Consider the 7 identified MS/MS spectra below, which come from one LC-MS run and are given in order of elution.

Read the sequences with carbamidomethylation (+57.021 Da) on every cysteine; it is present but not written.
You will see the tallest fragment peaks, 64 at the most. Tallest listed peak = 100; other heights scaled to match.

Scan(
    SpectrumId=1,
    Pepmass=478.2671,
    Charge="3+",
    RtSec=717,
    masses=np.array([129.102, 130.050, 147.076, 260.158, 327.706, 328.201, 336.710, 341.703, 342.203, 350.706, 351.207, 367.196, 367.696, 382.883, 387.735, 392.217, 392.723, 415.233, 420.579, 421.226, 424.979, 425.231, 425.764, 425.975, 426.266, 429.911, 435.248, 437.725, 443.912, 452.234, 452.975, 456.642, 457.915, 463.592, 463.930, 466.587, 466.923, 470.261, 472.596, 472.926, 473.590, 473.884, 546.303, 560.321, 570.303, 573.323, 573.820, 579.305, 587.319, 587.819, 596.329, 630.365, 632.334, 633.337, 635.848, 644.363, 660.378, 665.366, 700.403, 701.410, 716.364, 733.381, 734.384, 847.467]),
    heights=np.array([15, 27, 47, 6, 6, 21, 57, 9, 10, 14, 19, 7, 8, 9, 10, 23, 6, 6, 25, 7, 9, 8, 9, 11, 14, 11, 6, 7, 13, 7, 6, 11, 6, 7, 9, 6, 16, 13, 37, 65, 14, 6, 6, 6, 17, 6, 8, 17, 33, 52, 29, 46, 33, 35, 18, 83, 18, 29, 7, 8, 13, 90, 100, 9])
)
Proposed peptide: NKRSTITSREIQ
Estimated probability: 0.90
Chemical formula: C58H105N21O21
Monoisotopic mass: 1431.7794 Da
Error: +0.1 ppm
Peptide ends: one end was not made by the enzyme
Interpreted peaks:
- y1 +Q, 147.076
- y2 +I, 260.158
- y5 +SRE, 632.334
- y6 +T, 733.381
- y6++, 367.196
- b5, 587.319
- b6 +I, 700.403
- b6++, 350.706
- y1-NH3, 130.050
- y6-NH3, 716.364
- b5-NH3, 570.303
- b6-H2O++, 341.703
- b7-NH3++, 392.723
- p-NH3+++, 472.596

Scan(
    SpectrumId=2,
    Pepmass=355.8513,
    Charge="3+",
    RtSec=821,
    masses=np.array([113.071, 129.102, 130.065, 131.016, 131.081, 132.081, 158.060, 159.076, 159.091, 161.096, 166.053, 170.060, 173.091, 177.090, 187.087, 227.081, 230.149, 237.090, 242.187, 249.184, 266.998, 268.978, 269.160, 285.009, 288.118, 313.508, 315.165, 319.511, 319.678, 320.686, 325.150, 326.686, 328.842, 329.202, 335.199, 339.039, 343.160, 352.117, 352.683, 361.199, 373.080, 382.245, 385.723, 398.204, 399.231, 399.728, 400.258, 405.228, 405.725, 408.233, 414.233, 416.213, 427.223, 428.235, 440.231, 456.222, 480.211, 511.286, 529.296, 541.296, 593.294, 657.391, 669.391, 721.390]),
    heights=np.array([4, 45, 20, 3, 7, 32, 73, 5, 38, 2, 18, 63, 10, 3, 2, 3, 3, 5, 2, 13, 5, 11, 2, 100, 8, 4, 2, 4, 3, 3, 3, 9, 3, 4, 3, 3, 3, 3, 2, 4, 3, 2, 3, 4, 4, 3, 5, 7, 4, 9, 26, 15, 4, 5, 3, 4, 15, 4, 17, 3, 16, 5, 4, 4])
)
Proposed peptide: WGTKIKDAM[Oxidation]
Estimated probability: 0.99
Chemical formula: C47H76N12O14S
Monoisotopic mass: 1064.5325 Da
Error: -0.4 ppm
Species: Bos taurus
Peptide ends: one end was not made by the enzyme
Interpreted peaks:
- y1 +M[Oxidation], 166.053
- y2 +A, 237.090
- y3 +D, 352.117
- y4 +K, 480.211
- y5 +I, 593.294
- y6 +K, 721.390
- y6++, 361.199
- y8++ +GT, 440.231
- y2-CH4SO, 173.091
- y3-CH4SO, 288.118
- y4-CH4SO, 416.213
- y5-CH4SO, 529.296
- y6-CH4SO, 657.391
- y6-NH3++, 352.683
- y8-CH4SO++, 408.233
- b4-NH3, 456.222
- Imm-W, 159.091

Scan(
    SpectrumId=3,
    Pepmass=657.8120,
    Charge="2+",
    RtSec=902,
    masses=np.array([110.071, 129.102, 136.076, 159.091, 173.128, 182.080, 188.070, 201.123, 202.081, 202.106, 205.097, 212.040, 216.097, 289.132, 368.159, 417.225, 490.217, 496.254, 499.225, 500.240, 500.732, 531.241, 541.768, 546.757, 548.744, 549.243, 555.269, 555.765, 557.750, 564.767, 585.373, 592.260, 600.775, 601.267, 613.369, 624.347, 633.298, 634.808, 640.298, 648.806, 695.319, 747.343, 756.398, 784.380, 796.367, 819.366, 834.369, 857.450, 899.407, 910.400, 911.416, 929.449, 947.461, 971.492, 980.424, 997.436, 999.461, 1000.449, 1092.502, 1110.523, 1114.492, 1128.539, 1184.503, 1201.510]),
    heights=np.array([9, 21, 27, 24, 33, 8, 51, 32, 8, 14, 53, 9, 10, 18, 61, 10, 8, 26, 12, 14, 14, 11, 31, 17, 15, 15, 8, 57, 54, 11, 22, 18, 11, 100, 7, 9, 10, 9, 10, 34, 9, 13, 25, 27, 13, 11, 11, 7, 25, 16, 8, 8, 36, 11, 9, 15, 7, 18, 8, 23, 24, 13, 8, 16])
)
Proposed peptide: LSNTN[Deamidated]CKKYW
Estimated probability: 0.99
Chemical formula: C58H87N15O18S
Monoisotopic mass: 1313.6074 Da
Error: +1.5 ppm
Species: Bos taurus
Interpreted peaks:
- y1 +W, 205.097
- y2 +Y, 368.159
- y3 +K, 496.254
- y4 +K, 624.347
- y5 +C, 784.380
- y6 +N[Deamidated], 899.407
- y7 +T, 1000.449
- y7++, 500.732
- y8 +N, 1114.492
- y8++, 557.750
- y9++ +S, 601.267
- b2 +LS, 201.123
- b5 +NTN[Deamidated], 531.241
- b7 +CK, 819.366
- b8 +K, 947.461
- b9 +Y, 1110.523
- b9++, 555.765
- y8-H2O++, 548.744
- y8-NH3++, 549.243
- y9-NH3, 1184.503
- y9-H2O++, 592.260
- b8-H2O, 929.449
- b9-H2O, 1092.502
- b9-H2O++, 546.757
- a2, 173.128
- p-H2O++, 648.806
- internal SN, 202.081
- internal NT, 216.097
- internal CK, 289.132
- internal CKK, 417.225
- Imm-Y, 136.076
- Imm-W, 159.091

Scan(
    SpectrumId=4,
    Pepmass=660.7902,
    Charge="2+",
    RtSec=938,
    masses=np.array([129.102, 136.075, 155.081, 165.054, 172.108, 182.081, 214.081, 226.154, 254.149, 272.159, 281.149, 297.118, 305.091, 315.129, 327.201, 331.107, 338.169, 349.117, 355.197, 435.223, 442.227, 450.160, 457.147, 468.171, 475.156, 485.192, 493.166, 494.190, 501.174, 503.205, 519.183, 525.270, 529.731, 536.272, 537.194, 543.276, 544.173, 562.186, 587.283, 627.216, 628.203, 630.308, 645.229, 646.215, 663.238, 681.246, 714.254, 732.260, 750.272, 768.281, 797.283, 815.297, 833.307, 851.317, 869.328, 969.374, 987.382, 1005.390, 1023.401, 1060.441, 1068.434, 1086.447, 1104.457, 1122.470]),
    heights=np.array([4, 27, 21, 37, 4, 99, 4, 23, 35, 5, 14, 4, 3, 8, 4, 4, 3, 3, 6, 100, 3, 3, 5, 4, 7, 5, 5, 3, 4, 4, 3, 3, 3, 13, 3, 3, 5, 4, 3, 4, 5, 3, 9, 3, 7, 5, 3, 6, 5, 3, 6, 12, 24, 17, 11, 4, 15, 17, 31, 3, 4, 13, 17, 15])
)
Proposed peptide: GSSTCSTSTPAVY at M+3
Estimated probability: 0.99
Chemical formula: C53H84N14O23S
Monoisotopic mass: 1316.5554 Da
Species: Bos taurus
Interpreted peaks:
- y1 +Y, 182.081
- y2 +V, 281.149
- b5, 493.166
- b7 +ST, 681.246
- b8 +S, 768.281
- b9 +T, 869.328
- b3-H2O, 214.081
- b4-H2O, 315.129
- b5-H2O, 475.156
- b6-H2O, 562.186
- b7-H2O, 663.238
- b8-H2O, 750.272
- b9-H2O, 851.317
- internal STC-H2O, 331.107
- internal STC, 349.117
- Imm-Y, 136.075

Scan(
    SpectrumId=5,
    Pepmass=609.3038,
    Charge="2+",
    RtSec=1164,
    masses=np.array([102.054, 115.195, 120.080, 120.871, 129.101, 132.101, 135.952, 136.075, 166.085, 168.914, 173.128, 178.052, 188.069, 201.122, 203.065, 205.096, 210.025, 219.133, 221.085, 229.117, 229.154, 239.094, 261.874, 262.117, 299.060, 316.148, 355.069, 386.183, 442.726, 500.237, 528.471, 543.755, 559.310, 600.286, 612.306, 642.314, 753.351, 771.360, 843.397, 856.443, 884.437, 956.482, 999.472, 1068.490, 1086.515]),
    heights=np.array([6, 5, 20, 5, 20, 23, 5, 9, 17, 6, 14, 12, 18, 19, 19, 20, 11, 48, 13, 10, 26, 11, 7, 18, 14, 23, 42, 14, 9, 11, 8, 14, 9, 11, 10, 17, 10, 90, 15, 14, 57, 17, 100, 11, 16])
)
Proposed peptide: AIRGDEELDSL
Estimated probability: 0.99
Chemical formula: C50H84N14O21
Monoisotopic mass: 1216.5935 Da
Error: -0.4 ppm
Interpreted peaks:
- y1 +L, 132.101
- y2 +S, 219.133
- b6, 642.314
- b7 +E, 771.360
- b7++, 386.183
- b8 +L, 884.437
- b8++, 442.726
- b9 +D, 999.472
- b9++, 500.237
- b10 +S, 1086.515
- b10++, 543.755
- y2-H2O, 201.122
- y3-H2O, 316.148
- b7-H2O, 753.351
- b10-H2O, 1068.490
- a8, 856.443
- p-H2O++, 600.286
- internal DS, 203.065
- internal LD, 229.117
- Imm-E, 102.054

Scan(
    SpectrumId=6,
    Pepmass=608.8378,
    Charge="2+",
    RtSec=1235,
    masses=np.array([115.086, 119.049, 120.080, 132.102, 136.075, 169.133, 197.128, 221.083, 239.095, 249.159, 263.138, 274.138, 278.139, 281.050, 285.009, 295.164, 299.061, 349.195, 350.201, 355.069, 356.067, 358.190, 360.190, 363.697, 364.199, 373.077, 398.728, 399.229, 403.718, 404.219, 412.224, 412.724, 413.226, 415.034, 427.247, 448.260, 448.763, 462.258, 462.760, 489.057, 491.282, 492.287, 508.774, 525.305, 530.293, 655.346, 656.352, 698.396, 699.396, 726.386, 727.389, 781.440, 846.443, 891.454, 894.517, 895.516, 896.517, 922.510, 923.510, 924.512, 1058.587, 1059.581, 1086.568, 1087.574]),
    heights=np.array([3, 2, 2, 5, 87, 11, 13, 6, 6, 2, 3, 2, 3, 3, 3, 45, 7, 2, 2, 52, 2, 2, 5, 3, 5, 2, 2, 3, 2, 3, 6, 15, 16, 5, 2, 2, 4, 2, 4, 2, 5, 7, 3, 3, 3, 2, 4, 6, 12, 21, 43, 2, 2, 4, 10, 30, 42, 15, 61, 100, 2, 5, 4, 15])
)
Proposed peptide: AERIGAGAPVYL
Estimated probability: 0.85
Chemical formula: C55H89N15O16
Monoisotopic mass: 1215.6612 Da
Error: -0.1 ppm
Species: Homo sapiens
Interpreted peaks:
- y1 +L, 132.102
- y2 +Y, 295.164
- y4 +PV, 491.282
- b7, 655.346
- b8 +A, 726.386
- b8++, 363.697
- b9++ +P, 412.224
- b10 +V, 922.510
- a8, 698.396
- a10, 894.517
- internal PVY, 360.190
- Imm-Y, 136.075

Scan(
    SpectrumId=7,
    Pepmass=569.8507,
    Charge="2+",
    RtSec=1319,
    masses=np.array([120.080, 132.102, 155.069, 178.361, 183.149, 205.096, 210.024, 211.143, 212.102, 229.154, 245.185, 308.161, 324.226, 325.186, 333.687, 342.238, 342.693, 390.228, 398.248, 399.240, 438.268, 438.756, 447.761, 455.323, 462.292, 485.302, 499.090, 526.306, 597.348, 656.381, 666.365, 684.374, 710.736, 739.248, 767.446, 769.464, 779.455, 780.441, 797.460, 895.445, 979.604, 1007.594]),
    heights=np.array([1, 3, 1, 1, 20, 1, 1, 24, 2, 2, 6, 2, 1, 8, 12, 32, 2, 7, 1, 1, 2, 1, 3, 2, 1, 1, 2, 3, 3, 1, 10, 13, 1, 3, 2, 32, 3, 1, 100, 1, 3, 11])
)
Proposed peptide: RLQQASLPLL
Estimated probability: 0.99
Chemical formula: C51H91N15O14
Monoisotopic mass: 1137.6870 Da
Error: -0.1 ppm
Species: Bos taurus
Peptide ends: one end was not made by the enzyme
Interpreted peaks:
- y1 +L, 132.102
- y2 +L, 245.185
- y3 +P, 342.238
- y4 +L, 455.323
- b3 +RLQ, 398.248
- b4 +Q, 526.306
- b5 +A, 597.348
- b6 +S, 684.374
- b6++, 342.693
- b7 +L, 797.460
- b7++, 399.240
- b8++ +P, 447.761
- b9 +L, 1007.594
- y3-H2O, 324.226
- b6-H2O, 666.365
- b6-H2O++, 333.687
- b7-H2O, 779.455
- b7-NH3, 780.441
- b7-H2O++, 390.228
- b8-H2O++, 438.756
- a6, 656.381
- a7, 769.464
- a9, 979.604
- internal LP-CO, 183.149
- internal LP, 211.143

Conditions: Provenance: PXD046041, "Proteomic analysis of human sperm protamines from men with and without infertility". The sample originates from Homo sapiens. The study assesses protamine isoforms and post-translational modifications in human sperm to find how they differ in infertile men with reduced sperm motility or low sperm count. Sperm from fertile normozoospermic men, infertile asthenozoospermic men and infertile oligoasthenoteratozoospermic men were analysed by top-down and bottom-up LC-MS. These bottom-up runs digest gel-isolated protamine bands with trypsin, chymotrypsin or elastase. Recorded for this sample: material: sperm; extract: acid-extracted protamines, gel bands of protamine 1 and 2. Proteins were proteolysed with chymotrypsin. Mass spectrometer used: Orbitrap Fusion Lumos.